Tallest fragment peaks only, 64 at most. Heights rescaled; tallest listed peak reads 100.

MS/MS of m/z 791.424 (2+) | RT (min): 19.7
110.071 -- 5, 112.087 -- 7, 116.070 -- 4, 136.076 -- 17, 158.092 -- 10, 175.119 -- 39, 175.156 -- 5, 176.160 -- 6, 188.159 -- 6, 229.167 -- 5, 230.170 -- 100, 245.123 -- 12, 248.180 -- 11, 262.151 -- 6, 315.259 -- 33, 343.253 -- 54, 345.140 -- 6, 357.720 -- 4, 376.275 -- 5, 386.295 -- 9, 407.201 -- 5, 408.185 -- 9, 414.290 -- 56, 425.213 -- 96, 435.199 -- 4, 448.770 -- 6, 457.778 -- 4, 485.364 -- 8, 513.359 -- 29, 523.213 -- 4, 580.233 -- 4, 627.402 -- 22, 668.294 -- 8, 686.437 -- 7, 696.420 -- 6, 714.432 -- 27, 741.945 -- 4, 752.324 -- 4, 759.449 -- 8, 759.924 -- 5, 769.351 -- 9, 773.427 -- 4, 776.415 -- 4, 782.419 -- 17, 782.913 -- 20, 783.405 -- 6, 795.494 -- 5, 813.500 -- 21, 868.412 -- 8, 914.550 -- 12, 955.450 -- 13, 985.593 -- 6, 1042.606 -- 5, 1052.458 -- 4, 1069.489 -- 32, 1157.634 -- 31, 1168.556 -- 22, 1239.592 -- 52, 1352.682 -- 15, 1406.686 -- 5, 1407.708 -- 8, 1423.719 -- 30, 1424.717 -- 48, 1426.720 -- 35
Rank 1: [TMT6plex]-LAVNSVTAGDYSR
Probability correct: 0.99
Molecular formula: C65[13C]4H113N18[15N]O23
Monoisotopic mass: 1580.8361 Da
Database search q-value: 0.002
Source protein: Translin (TSN, P79769)
Location: 154-166
Organism: Gallus gallus
Measured neutral mass: 1580.833 Da
Peak assignments: 112.087: imm R-NH3, 136.076: imm Y, 158.092: y1-NH3, 175.119: y1, 230.170: whole tag, 245.123: y2-NH3, 262.151: y2, 315.259: a1, 343.253: b1, 345.140: int. TAGD, 386.295: a2, 407.201: y3-H2O, 408.185: y3-NH3, 414.290: b2, 425.213: y3, 485.364: a3, 513.359: b3, 523.213: y4-NH3, 580.233: y5-NH3, 627.402: b4, 668.294: y6, 686.437: a5, 696.420: b5-H2O, 714.432: b5, 752.324: y7-NH3, 769.351: y7, 782.419: precursor-H2O^2, 782.913: precursor-NH3^2, 795.494: b6-H2O, 813.500: b6, 868.412: y8, 914.550: b7, 955.450: y9, 985.593: b8, 1042.606: b9, 1052.458: y10-NH3, 1069.489: y10, 1157.634: b10, 1168.556: y11, 1239.592: y12

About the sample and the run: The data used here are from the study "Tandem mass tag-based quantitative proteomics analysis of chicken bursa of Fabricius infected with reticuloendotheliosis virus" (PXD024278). The sample was prepared from Gallus gallus. Proteins were cut into peptides with trypsin. Run on Q Exactive Plus, fragmented with HCD.